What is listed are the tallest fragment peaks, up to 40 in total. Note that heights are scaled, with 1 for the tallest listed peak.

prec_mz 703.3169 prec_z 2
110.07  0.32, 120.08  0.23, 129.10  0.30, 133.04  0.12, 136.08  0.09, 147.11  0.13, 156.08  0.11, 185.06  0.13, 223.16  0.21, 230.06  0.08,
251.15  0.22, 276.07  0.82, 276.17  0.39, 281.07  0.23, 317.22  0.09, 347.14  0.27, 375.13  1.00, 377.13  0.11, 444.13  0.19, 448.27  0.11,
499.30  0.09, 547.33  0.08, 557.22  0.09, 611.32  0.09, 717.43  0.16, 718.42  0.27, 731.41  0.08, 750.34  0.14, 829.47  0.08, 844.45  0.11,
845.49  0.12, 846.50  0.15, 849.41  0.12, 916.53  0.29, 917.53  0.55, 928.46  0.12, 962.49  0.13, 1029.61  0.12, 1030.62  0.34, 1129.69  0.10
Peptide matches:
- C[Pyro-carbamidomethyl]HYLVDLDTMR (low, 40%)
- none of these (low, 60%)
Fragment ions: 750.34 [y6]; 849.41 [y7]; 962.49 [y8]; 281.07 [b2]; 444.13 [b3]; 557.22 [b4]; 110.07 [imm(H)]; 136.08 [imm(Y)]

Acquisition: This sample is of Mus musculus origin. Sample conditions: genotype: wild type; health: healthy. The digesting enzyme was trypsin. Run on Q Exactive HF-X, fragmented with HCD.